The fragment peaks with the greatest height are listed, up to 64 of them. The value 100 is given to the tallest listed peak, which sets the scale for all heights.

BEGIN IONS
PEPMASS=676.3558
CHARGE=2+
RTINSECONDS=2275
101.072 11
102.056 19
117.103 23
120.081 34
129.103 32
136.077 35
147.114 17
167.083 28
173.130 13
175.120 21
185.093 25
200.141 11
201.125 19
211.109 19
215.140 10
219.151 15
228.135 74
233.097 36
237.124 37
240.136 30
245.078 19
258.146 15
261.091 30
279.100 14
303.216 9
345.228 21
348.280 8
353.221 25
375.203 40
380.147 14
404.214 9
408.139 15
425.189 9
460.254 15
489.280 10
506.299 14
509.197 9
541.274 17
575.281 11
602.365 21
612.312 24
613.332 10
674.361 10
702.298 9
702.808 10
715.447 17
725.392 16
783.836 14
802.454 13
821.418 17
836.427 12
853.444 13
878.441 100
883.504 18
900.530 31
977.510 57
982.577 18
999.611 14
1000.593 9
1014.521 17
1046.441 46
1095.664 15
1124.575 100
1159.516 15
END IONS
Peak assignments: 101.072 imm(Q), 120.081 imm(F), 175.120 y(1), 200.141 a(2), 211.109 b(2)-NH3, 228.135 b(2), 345.228 y(3), 375.203 b(3), 460.254 y(4), 575.281 y(5), 821.418 y(7), 878.441 y(8), 977.510 y(9), 1124.575 y(10)
Leading candidate: VQFVGFVDDLGR (99%)
PTMs: none | Theoretical neutral mass: 1350.6932 Da | Error: +2.8 ppm | Intensity explained: 37% | Bond coverage: 8 of 11 | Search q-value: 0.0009 | From protein: 1,4-alpha-glucan branching enzyme (SAMN02745219_00624, A0A1M6CBA7) | Location: 807-818 | Observed mass: 1350.697 Da | Order taken from the database: V1-Q2, F6-V7, L10-G11

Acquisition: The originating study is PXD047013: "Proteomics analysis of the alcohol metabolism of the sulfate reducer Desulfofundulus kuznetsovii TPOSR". This one is from Desulfofundulus sp. TPOSR. The study asks which enzymes a newly isolated thermophilic sulfate reducer uses to oxidise methanol, since its methyl transferase operon is incomplete. Cells were grown with sulfate and methanol, ethanol or lactate as electron donor, in medium with or without cobalt and vitamin B12, and whole-cell proteomes were compared by label-free quantification. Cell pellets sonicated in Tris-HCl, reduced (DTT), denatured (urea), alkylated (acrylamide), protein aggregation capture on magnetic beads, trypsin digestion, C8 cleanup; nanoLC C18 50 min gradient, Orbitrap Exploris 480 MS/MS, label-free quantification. Sample conditions: strain: TPOSR (DSM 110707); genome: GCF_011393055.1; material: cells; treatment: lactate (20 mM) as electron donor; time: mid-exponential phase. Protein digestion was performed with trypsin. The instrument in this experiment was Orbitrap Exploris 480; ions were fragmented by HCD.